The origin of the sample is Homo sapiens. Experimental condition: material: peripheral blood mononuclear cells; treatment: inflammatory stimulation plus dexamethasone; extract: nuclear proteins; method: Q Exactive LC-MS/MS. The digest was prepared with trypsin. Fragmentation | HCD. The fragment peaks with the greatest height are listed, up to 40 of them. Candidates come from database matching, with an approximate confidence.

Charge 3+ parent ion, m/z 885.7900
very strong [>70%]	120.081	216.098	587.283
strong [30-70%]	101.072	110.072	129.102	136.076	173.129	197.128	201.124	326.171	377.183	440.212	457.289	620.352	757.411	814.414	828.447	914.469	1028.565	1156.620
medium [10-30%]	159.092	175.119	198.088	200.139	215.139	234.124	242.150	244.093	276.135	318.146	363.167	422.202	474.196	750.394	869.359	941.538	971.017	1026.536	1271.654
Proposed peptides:
#1 [Gln->pyro-Glu]-QITNFQLSIENLDQSLAHYGRPK - near certain
Mods: cyclisation to pyroglutamate on the N-terminus; Formula: C118H183N33O37; Monoisotopic mass: 2654.3453 Da; Mass error: +1.1 ppm; Source protein: Proto-oncogene vav (VAV1, P15498); Observed mass: 2654.348 Da; Residues the ladder does not order: Q1-T3, S8-I9, E10-L12, G20-K23
Fragment ions: b5 = 587.283, immonium F = 120.081, int TN = 216.098, y1-H2O = 129.102, immonium Y = 136.076, y6 = 757.411, y7 = 828.447, y5 = 620.352, b4 = 440.212, b3 = 326.171, y16++ = 914.469, a2 = 197.128, y4 = 457.289, int LS = 201.124, y10 = 1156.620, immonium H = 110.072, int LS-CO = 173.129, y9 = 1028.565, y14++ = 814.414, immonium Q = 101.072, int TN-H2O = 198.088, y17++ = 971.017, y11 = 1271.654, int QL = 242.150, int FQ = 276.135, int TNF = 363.167, int EN = 244.093, b4-H2O = 422.202, y8 = 941.538, y18-NH3++ = 1026.536, int IT = 215.139